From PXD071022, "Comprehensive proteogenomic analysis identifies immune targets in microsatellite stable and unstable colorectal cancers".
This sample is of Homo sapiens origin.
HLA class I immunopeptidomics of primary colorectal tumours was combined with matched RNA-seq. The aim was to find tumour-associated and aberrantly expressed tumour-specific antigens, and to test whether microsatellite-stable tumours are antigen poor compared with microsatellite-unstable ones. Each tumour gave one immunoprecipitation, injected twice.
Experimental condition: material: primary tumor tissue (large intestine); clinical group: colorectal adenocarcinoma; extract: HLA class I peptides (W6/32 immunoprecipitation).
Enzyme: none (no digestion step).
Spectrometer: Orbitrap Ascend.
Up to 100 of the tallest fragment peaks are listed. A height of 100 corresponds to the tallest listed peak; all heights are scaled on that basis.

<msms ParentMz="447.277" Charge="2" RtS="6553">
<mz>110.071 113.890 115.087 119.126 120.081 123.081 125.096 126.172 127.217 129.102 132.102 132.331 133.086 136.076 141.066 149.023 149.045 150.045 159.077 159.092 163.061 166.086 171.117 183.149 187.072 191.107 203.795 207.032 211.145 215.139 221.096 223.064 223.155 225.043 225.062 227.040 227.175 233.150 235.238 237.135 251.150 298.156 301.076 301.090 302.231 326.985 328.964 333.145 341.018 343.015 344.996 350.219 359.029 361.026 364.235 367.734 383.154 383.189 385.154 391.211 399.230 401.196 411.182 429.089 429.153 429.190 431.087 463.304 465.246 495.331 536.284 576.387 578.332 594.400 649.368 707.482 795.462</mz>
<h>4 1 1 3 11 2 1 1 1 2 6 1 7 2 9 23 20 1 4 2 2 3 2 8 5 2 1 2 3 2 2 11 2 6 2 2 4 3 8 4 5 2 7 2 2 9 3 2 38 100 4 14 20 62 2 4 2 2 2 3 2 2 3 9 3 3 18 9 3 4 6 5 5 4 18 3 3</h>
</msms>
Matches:
#1 ADIVHLLL	90%
Modifications: none; Calculated monoisotopic mass: 892.5382 Da; Backbone bonds with an ion: 6 of 7; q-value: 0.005; Organism: Homo sapiens; Observed mass: 892.539 Da
Interpreted peaks: 132.10 (y1) | 495.33 (y4) | 594.40 (y5) | 707.48 (y6) | 187.07 (b2) | 536.28 (b5) | 649.37 (b6) | 227.18 (y2-H2O) | 159.08 (a2) | 110.07 (imm. H)